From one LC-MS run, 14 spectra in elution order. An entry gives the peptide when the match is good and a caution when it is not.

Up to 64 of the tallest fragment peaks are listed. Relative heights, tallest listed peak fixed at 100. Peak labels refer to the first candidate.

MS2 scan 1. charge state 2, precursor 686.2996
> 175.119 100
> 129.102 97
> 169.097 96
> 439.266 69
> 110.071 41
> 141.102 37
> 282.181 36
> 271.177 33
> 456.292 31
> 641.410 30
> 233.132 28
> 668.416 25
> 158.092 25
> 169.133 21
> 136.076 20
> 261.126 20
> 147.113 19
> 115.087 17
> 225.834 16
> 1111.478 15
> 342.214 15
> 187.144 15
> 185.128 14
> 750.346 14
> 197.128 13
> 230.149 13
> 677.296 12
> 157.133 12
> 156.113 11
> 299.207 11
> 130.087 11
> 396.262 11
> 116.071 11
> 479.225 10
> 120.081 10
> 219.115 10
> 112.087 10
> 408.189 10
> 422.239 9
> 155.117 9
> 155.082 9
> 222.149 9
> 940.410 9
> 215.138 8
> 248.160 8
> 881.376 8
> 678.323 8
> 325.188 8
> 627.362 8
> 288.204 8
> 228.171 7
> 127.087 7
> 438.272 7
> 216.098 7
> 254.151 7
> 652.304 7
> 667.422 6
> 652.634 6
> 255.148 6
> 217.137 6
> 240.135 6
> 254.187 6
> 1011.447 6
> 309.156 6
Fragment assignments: 147.113 (y1 +K), 248.160 (y2 +T), 408.189 (y3 +C(+57.02)), 479.225 (y4 +A), 750.346 (y7 +GDV), 881.376 (y8 +M), 1111.478 (y10 +TE), 261.126 (b2 +M(+15.99)L), 129.102 (y1-H2O), 130.087 (y1-NH3), 230.149 (y2-H2O), 197.128 (b2-CH4SO), 233.132 (a2), 677.296 (p-H2O++)
Shortlist:
#1 M(+15.99)LTEMGDVAC(+57.02)TK (confidence 0.90)
Formula: C54H94N14O21S3
Bond coverage: 7 of 11
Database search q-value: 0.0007

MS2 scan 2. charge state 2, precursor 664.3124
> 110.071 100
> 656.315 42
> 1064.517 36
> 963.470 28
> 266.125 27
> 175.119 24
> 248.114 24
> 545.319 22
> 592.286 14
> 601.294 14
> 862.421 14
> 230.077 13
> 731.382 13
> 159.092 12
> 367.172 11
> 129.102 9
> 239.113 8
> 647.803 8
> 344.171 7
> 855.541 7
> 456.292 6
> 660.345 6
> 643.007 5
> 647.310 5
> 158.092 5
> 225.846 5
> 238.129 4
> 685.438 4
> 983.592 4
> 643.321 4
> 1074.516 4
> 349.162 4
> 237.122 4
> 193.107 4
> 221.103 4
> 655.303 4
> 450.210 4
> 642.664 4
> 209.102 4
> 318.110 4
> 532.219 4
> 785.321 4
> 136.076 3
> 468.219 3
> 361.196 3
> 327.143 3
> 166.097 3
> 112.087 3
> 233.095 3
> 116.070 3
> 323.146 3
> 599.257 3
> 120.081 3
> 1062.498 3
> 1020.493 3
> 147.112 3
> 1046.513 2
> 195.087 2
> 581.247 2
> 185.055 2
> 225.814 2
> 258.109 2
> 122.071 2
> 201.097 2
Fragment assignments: 175.119 (y1 +R), 361.196 (y2 +W), 545.319 (y4 +AL), 660.345 (y5 +D), 731.382 (y6 +A), 1062.498 (y9 +TT(-18.01)M(+15.99)), 266.125 (b3 +GAH), 367.172 (b4 +T), 450.210 (b5 +T(-18.01)), 158.092 (y1-NH3), 344.171 (y2-NH3), 643.321 (y5-NH3), 248.114 (b3-H2O), 349.162 (b4-H2O), 238.129 (a3), 655.303 (p-H2O++), 209.102 (int AH), 221.103 (int HT-H2O), 239.113 (int HT), 258.109 (int ADA), 110.071 (immonium H), 112.087 (immonium R-NH3), 159.092 (immonium W)
Shortlist:
#1 GAHTT(-18.01)M(+15.99)ADALWR (confidence 0.85)
Formula: C57H86N18O17S
Bond coverage: 8 of 11
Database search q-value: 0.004

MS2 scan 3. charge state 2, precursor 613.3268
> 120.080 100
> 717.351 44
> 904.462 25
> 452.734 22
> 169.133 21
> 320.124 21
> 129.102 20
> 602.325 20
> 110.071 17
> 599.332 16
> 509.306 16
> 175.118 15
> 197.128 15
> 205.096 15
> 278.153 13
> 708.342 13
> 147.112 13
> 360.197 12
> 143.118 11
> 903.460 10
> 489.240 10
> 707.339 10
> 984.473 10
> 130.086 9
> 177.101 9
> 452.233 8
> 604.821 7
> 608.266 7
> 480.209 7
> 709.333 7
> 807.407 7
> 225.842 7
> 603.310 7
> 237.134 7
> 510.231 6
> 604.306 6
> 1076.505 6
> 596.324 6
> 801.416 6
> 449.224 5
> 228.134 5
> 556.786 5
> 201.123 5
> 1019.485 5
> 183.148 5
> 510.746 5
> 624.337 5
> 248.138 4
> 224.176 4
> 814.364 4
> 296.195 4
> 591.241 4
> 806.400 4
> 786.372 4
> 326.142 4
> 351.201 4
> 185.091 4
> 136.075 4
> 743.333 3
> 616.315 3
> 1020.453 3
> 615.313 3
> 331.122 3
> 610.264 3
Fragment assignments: 175.118 (y1 +R), 360.197 (y3 +GQ), 489.240 (y4 +E), 602.325 (y5 +I), 717.351 (y6 +D), 814.364 (y7 +N(-17.03)), 984.473 (y9 +GI), 509.306 (b5), 624.337 (b6 +D), 224.176 (b2-H2O), 604.821 (p-NH3++)
Shortlist:
#1 KLGIN(-17.03)DIEGQR (confidence 0.70)

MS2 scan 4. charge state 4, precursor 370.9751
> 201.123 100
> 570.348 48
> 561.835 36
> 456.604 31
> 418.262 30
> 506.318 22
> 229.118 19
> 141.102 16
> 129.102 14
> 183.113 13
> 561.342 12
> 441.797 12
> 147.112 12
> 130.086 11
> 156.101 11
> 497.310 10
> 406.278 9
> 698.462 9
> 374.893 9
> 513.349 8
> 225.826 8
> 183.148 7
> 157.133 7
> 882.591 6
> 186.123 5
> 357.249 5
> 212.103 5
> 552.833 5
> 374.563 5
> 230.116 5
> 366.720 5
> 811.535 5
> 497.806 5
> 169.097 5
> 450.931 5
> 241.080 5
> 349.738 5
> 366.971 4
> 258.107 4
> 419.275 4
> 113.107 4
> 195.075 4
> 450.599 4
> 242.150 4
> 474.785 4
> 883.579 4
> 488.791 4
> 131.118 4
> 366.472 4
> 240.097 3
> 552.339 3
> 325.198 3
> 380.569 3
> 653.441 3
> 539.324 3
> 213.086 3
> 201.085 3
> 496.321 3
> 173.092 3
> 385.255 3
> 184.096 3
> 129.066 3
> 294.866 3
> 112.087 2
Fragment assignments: 147.112 (y1 +K), 357.249 (y3 +PI), 513.349 (y4 +R), 698.462 (y5 +K(+57.02)), 349.738 (y5++), 406.278 (y6++ +L), 882.591 (y7 +A), 441.797 (y7++), 294.866 (y7+++), 506.318 (y8++ +E), 570.348 (y9++ +Q), 380.569 (y9+++), 418.262 (y10+++ +I), 456.604 (y11+++ +D), 229.118 (b2 +LD), 129.102 (y1-H2O), 130.086 (y1-NH3), 496.321 (y4-NH3), 497.310 (y8-H2O++), 497.806 (y8-NH3++), 561.342 (y9-H2O++), 561.835 (y9-NH3++), 201.123 (a2), 366.472 (p-H2O++++), 366.720 (p-NH3++++), 173.092 (int EA-CO), 201.085 (int EA), 240.097 (int QE-H2O), 242.150 (int IQ), 258.107 (int QE), 112.087 (immonium R-NH3), 366.971 (p-NH3++++ M+1)
Shortlist:
#1 LDIQEALK(+57.02)RPIK (confidence 0.90)
Formula: C66H117N19O19
Bond coverage: 10 of 11
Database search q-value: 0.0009

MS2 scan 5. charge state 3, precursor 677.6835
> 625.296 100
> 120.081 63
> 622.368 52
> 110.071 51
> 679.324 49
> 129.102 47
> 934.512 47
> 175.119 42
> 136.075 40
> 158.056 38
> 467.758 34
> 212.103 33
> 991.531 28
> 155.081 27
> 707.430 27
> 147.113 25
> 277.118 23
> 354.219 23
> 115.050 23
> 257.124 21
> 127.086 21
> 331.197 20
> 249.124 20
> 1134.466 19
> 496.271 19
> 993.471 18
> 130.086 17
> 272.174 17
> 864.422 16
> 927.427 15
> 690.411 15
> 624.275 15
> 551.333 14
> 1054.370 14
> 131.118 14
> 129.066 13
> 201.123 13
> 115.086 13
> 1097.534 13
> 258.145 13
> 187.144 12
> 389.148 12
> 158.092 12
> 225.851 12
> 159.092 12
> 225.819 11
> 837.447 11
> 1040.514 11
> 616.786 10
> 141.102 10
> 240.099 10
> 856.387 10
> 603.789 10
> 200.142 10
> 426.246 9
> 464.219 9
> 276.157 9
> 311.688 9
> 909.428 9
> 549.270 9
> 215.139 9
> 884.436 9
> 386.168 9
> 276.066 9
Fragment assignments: 175.119 (y1 +R), 622.368 (y6), 311.688 (y6++), 837.447 (y9 +GGT), 934.512 (y10 +P), 467.758 (y10++), 991.531 (y11 +G), 496.271 (y11++), 115.050 (b2 +GG), 856.387 (b13), 927.427 (b14 +A), 1040.514 (b15 +L), 1097.534 (b16 +G), 354.219 (y3-NH3), 909.428 (b14-H2O), 158.092 (a3), 212.103 (int GPG), 257.124 (int GAGA)
Shortlist:
#1 GGAGASGGAGAAAALGPGGTPGPPVR (confidence 0.90)
Formula: C85H139N29O29
Bond coverage: 8 of 25
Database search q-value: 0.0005

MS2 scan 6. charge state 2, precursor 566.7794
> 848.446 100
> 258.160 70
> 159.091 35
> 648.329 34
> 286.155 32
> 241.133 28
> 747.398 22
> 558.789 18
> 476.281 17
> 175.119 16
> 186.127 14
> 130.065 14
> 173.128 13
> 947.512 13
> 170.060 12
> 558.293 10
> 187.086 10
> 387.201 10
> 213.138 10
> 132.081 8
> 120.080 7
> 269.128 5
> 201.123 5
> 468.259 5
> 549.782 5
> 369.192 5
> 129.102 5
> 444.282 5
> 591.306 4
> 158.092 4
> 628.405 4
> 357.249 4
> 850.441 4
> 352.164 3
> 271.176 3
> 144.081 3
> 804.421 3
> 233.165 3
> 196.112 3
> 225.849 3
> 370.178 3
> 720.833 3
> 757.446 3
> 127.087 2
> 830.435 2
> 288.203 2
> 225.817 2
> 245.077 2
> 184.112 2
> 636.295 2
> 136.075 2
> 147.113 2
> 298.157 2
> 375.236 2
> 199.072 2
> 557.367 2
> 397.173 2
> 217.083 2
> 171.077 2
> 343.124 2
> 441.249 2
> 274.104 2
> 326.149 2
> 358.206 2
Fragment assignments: 147.113 (y1 +K), 357.249 (y3 +PL), 444.282 (y4 +S), 557.367 (y5 +I), 628.405 (y6 +A), 757.446 (y7 +E), 245.077 (b2 +EN(+0.98)), 129.102 (y1-H2O), 217.083 (a2)
Shortlist:
#1 EN(+0.98)MEAISPLK (confidence 0.90)
Formula: C48H81N11O18S
Bond coverage: 7 of 9
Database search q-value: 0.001

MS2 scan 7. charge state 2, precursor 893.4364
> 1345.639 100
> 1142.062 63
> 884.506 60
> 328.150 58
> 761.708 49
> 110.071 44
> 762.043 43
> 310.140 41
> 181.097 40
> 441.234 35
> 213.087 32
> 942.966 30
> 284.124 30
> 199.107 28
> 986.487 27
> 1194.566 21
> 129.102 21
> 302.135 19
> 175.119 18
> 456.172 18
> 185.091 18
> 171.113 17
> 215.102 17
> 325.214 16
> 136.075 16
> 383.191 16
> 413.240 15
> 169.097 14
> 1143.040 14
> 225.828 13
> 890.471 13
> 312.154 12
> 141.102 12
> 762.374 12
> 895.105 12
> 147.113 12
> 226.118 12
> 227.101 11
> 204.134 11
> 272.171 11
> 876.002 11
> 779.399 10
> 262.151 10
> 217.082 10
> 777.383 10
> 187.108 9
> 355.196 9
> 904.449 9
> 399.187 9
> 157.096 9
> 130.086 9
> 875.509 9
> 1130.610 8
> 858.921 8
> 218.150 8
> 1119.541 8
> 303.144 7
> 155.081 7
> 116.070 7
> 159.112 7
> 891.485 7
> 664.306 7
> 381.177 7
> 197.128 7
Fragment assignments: 175.119 (y1 +R), 262.151 (y2 +S), 664.306 (y5 +LC(+57.02)E), 777.383 (y6 +L), 890.471 (y7 +I), 1119.541 (y9 +ND), 1345.639 (y11 +PE), 199.107 (b2 +PT), 328.150 (b3 +E), 441.234 (b4 +I), 181.097 (b2-H2O), 310.140 (b3-H2O), 171.113 (a2), 413.240 (a4), 456.172 (int PEND)
Shortlist:
#1 PTEIPENDILLC(+57.02)ESR (confidence 0.99)
Formula: C75H124N20O28S
Bond coverage: 9 of 14
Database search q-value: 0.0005

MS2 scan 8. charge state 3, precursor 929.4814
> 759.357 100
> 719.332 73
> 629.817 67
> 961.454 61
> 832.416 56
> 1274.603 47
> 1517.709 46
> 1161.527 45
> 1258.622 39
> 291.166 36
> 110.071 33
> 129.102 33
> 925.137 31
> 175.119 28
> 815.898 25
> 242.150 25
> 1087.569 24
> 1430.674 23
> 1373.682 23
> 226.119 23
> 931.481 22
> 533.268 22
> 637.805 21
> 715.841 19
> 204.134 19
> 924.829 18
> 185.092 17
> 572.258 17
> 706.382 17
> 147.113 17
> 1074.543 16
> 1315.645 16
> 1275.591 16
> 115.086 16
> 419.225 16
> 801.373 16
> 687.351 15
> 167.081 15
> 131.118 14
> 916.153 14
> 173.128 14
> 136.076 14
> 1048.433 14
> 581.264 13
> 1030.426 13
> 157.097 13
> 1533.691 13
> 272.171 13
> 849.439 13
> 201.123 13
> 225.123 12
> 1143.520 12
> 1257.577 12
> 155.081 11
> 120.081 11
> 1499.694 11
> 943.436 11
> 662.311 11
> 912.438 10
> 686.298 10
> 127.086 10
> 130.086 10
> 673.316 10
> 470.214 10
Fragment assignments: 175.119 (y1 +R), 719.332 (y6), 832.416 (y7 +I), 687.351 (y13++), 242.150 (b2 +LQ), 801.373 (b7), 225.123 (b2-NH3)
Shortlist:
#1 LQSQTENLKKQNASLQAAITDAEQR via the M+1 peak (confidence 0.35)
#2 LQSQTENLKKQN(+0.98)ASLQAAITDAEQR (confidence 0.30)
Either deamidation, or the instrument picked a heavier isotope.

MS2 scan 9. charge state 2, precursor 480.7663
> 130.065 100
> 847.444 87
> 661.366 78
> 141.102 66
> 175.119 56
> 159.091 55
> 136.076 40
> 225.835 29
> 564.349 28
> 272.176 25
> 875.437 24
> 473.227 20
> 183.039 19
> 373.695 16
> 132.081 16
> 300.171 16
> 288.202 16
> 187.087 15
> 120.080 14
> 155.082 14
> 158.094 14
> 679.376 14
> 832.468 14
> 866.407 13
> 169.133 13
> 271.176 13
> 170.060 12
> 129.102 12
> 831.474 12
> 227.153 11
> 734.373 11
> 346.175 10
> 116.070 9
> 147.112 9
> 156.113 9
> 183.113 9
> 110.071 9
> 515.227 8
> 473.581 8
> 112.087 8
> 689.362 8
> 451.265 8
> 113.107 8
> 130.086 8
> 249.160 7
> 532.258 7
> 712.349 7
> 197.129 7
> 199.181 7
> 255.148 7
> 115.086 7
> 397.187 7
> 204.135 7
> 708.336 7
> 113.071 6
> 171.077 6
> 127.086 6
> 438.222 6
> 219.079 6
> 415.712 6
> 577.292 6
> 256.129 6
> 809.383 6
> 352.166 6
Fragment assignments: 175.119 (y1 +R), 288.202 (y2 +L), 451.265 (y3 +Y), 564.349 (y4 +L), 661.366 (y5 +D(-18.01)), 847.444 (y6 +W), 300.171 (b2 +LW), 397.187 (b3 +D(-18.01)), 158.094 (y1-NH3), 271.176 (y2-NH3), 415.712 (y6-NH3++), 272.176 (a2), 112.087 (immonium R-NH3), 136.076 (immonium Y), 159.091 (immonium W)
Shortlist:
#1 LWD(-18.01)LYLR (confidence 0.90)
Formula: C48H69N11O10
Bond coverage: 6 of 6
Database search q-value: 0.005

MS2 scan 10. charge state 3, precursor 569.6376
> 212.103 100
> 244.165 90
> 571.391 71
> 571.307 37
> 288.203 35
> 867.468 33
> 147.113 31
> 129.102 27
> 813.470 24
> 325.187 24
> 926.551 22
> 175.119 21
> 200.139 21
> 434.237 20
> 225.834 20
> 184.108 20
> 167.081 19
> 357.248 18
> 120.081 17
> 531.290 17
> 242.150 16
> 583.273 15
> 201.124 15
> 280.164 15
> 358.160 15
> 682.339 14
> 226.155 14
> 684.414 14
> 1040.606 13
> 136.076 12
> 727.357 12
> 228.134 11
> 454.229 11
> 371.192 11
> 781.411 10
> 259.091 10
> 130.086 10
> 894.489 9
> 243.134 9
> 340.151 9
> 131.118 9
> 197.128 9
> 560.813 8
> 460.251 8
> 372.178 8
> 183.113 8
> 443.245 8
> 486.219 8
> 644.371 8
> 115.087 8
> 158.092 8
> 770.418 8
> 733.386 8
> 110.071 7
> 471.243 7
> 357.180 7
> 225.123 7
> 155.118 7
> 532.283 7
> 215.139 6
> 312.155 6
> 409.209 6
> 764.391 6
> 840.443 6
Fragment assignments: 175.119 (y1 +R), 288.203 (y2 +L), 460.251 (y4 +GD), 531.290 (y5 +A), 644.371 (y6 +L), 770.418 (y8 +GS(-18.01)), 867.468 (y9 +P), 434.237 (y9++), 733.386 (y14++), 242.150 (b2 +IQ), 371.192 (b3 +E), 727.357 (b6 +LEN), 840.443 (b7 +L), 158.092 (y1-NH3), 225.123 (b2-NH3)
Shortlist:
#1 IQELENLPGS(-18.01)LAGDLR (confidence 0.85)
Formula: C74H123N21O25
Bond coverage: 10 of 15
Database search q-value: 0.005

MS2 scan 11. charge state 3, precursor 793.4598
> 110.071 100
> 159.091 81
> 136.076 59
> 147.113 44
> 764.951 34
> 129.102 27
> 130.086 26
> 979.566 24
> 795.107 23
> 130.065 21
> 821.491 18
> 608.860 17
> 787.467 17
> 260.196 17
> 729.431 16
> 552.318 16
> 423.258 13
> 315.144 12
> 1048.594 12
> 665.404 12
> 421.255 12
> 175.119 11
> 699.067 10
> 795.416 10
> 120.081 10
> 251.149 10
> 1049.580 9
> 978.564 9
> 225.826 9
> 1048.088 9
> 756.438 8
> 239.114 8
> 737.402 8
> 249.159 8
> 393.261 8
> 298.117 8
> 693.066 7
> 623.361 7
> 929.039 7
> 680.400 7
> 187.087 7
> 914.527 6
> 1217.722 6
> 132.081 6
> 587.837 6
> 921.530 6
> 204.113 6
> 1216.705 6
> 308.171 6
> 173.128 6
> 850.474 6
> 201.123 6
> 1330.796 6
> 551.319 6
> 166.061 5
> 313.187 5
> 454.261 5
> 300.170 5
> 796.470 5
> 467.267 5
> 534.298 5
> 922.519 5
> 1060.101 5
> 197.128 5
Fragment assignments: 147.113 (y1 +K), 260.196 (y2 +I), 423.258 (y3 +Y), 551.319 (y4 +Q), 737.402 (y5 +W), 850.474 (y6 +L), 921.530 (y7 +A), 1049.580 (y8 +Q), 929.039 (y15++), 979.566 (y16++ +T), 1048.088 (y17++ +H), 699.067 (y17+++), 421.255 (b4), 454.261 (b8++), 552.318 (b10++ +PV), 1216.705 (b11 +I), 608.860 (b11++), 665.404 (b12++ +I), 729.431 (b13++ +Q), 764.951 (b14++ +A), 821.491 (b15++ +L), 914.527 (b16++ +W), 978.564 (b17++ +Q), 1060.101 (b18++ +Y), 129.102 (y1-H2O), 130.086 (y1-NH3), 534.298 (y4-NH3), 756.438 (b14-NH3++), 393.261 (a4), 787.467 (p-H2O+++), 197.128 (int PV), 239.114 (int HT), 251.149 (int IH), 300.170 (int LW), 308.171 (int GIH), 313.187 (int IQA), 315.144 (int WQ), 110.071 (immonium H), 136.076 (immonium Y), 159.091 (immonium W), 1048.594 (y17++ M+1)
Shortlist:
#1 LGIHTQTRPVIIQALWQYIK (confidence 0.99)
Formula: C112H180N30O27
Bond coverage: 14 of 19
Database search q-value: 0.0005

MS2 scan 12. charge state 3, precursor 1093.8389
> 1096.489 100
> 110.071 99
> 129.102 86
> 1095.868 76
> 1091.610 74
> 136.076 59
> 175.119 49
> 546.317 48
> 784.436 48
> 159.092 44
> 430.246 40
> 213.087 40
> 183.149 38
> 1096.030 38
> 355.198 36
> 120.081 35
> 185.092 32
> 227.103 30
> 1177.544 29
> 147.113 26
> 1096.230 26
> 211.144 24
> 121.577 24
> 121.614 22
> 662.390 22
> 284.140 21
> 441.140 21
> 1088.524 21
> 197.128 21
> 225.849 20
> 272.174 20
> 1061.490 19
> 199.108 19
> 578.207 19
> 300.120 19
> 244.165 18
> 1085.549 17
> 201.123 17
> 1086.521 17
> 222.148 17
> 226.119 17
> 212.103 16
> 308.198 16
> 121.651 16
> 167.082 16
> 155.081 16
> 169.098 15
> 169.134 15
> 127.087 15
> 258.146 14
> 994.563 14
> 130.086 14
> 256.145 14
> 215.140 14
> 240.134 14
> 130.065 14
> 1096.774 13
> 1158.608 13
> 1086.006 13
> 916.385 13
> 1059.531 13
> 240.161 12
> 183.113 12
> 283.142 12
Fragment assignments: 147.113 (y1 +K), 430.246 (y3 +PW), 784.436 (y6 +PEK), 994.563 (y8 +PI), 1091.610 (y9 +P), 546.317 (y9++), 1061.490 (y27+++), 213.087 (b2 +PD), 300.120 (b3 +S), 578.207 (b5 +YD), 916.385 (b16++), 129.102 (y1-H2O), 130.086 (y1-NH3), 185.092 (a2), 308.198 (int PPI), 355.198 (int PEK), 662.390 (int PPIPEK), 110.071 (immonium H), 136.076 (immonium Y), 159.092 (immonium W)
Shortlist:
#1 PDSYDTWVHSNDVDAEIEDPPIPEKPWK (confidence 0.90)
Formula: C148H211N35O50
Bond coverage: 10 of 27
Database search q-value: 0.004

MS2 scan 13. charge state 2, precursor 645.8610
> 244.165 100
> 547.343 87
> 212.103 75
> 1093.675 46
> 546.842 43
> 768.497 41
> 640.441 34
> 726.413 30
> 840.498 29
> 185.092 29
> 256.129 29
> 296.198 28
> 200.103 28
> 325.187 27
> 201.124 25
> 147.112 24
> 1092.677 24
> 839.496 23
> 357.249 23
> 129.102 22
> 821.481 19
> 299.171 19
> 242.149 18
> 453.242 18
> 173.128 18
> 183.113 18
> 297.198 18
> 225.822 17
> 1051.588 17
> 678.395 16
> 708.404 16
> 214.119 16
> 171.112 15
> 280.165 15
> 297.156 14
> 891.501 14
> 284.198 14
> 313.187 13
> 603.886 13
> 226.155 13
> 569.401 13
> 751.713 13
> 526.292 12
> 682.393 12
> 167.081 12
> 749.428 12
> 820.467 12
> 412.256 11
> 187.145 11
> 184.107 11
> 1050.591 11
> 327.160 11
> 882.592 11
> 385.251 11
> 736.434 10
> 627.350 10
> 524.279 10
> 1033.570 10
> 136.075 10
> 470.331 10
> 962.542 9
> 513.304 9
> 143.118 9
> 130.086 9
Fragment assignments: 678.395 (y6), 749.428 (y7 +A), 820.467 (y8 +A), 891.501 (y9 +A), 962.542 (y10 +A), 1033.570 (y11 +A), 453.242 (b6-H2O), 524.279 (b7-H2O), 136.075 (immonium Y)
Shortlist:
#1 SGIAAAAAGLAVYR (confidence 0.90)
Formula: C57H95N17O17
Bond coverage: 6 of 13
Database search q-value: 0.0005

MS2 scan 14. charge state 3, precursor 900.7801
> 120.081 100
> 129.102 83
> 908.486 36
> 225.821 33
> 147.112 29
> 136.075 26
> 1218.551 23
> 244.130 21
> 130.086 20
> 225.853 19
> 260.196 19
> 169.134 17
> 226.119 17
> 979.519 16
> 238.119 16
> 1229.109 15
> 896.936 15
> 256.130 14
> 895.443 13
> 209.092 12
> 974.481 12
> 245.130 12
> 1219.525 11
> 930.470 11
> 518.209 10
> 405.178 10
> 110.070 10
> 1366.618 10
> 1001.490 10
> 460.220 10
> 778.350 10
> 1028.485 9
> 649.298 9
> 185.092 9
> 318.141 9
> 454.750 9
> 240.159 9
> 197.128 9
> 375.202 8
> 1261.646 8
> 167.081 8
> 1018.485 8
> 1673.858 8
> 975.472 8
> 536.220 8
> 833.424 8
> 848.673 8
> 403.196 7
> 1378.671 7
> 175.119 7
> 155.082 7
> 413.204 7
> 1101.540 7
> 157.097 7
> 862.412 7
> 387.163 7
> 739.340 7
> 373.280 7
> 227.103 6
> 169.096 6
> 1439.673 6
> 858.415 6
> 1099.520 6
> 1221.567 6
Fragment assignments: no assignments
Shortlist: no confident match

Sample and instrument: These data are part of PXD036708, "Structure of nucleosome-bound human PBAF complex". organism=Homo sapiens. Structural study of the recombinant 13-subunit human PBAF chromatin remodeling complex bound to an in vitro acetylated nucleosome in the ADP-BeF3 state. Cross-linking mass spectrometry of the PBAF-nucleosome complex supported cryo-EM model building; the three runs are repeat injections of one cross-linked sample. Sample conditions: strain: Expi293F; material: purified recombinant PBAF complex bound to acetylated nucleosome; treatment: DSS cross-linking with ADP-BeF3. Peptides were generated by digestion with trypsin. The mass spectrometer used was Q Exactive, with HCD as the fragmentation method.